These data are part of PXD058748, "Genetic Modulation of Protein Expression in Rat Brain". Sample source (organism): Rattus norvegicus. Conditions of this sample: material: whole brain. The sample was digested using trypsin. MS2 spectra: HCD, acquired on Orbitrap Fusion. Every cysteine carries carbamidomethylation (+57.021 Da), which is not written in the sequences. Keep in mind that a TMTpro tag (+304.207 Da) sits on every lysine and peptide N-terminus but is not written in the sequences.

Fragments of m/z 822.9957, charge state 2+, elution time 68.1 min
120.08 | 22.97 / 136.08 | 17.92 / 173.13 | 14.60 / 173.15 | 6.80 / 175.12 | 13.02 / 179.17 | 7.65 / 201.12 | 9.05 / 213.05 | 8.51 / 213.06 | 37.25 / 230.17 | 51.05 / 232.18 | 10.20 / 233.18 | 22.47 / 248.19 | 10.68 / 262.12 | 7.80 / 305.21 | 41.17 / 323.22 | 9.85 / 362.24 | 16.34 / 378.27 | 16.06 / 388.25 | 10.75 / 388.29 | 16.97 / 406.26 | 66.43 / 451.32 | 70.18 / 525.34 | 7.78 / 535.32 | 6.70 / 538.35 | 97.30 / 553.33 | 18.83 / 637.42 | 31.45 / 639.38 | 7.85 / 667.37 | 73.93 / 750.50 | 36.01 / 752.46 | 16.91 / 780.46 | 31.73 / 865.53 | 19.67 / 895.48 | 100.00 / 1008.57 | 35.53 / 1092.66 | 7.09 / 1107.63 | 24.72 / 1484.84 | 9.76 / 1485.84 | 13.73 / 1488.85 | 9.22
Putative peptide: TFNIDLVSK [near certain]
Chemical formula: C63[13C]14H127N13[15N]4O21
Cleavages seen: 8 of 8
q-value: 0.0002
From protein: Rab proteins geranylgeranyltransferase component A (Chml, A0A8I6AAJ7)
Species: Rattus norvegicus
Neutral mass: 1643.977 Da
Labelled peaks: 120.08: imm F, 262.12: int FN, 305.21: cleaved tag, 378.27: a1, 406.26: b1, 451.32: y1, 525.34: a2, 535.32: b2-H2O, 538.35: y2, 553.33: b2, 637.42: y3, 639.38: a3, 667.37: b3, 750.50: y4, 752.46: a4, 780.46: b4, 865.53: y5, 895.48: b5, 1008.57: b6, 1092.66: y7, 1107.63: b7